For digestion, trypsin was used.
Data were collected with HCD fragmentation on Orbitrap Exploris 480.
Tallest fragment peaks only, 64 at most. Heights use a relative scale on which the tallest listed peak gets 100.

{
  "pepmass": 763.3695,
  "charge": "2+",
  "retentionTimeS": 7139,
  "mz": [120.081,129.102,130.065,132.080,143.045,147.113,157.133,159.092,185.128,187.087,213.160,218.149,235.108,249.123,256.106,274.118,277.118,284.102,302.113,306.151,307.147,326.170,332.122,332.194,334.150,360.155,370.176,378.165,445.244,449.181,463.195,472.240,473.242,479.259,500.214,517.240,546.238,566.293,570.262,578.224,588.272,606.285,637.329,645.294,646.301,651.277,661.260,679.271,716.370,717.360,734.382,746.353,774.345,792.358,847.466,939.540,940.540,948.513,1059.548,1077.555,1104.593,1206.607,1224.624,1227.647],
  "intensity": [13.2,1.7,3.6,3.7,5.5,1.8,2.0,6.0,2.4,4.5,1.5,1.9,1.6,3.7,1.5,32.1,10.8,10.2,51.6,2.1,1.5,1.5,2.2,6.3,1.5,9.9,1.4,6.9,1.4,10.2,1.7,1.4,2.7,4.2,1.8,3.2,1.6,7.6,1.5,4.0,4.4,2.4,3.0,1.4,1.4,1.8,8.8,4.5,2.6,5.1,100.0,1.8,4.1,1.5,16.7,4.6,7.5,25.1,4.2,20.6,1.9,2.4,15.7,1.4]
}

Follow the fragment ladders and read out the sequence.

The precursor at m/z 763.3695 with charge 2+ has a neutral mass of 1524.724 Da.

Start at 19.018 (water plus a proton) and follow the y series from the C-terminus:
y1 147.113: +128.095 = K
y2 218.149: +71.036 = A
y3 332.194: +114.045 = N
y4 479.259: +147.065 = F
y5 566.293: +87.034 = S
y6 637.329: +71.036 = A
y7 734.382: +97.053 = P
y8 847.466: +113.084 = L/I
y9 948.513: +101.047 = T
y10 1077.555: +129.042 = E
y11 1224.624: +147.069 = F
Last y -> MH+ (whole peptide): 301.11 = perhaps D + W (order unknown)

Take a proton (1.007) as the start and read the b series from the N-terminus:
b2 302.113: +301.106 = perhaps D + W (order unknown)
b3 449.181: +147.068 = F
b4 578.224: +129.043 = E
b5 679.271: +101.047 = T
b6 792.358: +113.087 = L/I

Sequence with mass gaps: {301.106}FETLPASFNAK. Each L may be isoleucine.

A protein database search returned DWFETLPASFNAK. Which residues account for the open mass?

301.106: DW, 301.106 by calculation
Whole peptide: calculated 1524.725 Da, measured 1524.724.

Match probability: 0.99
Peak assignments: 120.08 imm(F), 129.10 y1-H2O+, 147.11 y1+, 159.09 imm(W), 218.15 y2+, 235.11 internal SF, 249.12 internal FE-CO, 274.12 a2+, 277.12 internal FE, 284.10 b2-H2O+, 302.11 b2+, 332.19 y3+, 360.16 internal FET-H2O, 378.17 internal FET, 449.18 b3+, 463.20 internal WFE, 479.26 y4+, 517.24 internal PASFN, 566.29 y5+, 578.22 b4+, 588.27 internal PASFNA, 637.33 y6+, 651.28 a5+, 661.26 b5-H2O+, 679.27 b5+, 716.37 y7-H2O+, 717.36 y7-NH3+, 734.38 y7+, 774.35 b6-H2O+, 792.36 b6+, 847.47 y8+, 948.51 y9+, 1059.55 y10-H2O+, 1077.56 y10+, 1206.61 y11-H2O+, 1224.62 y11+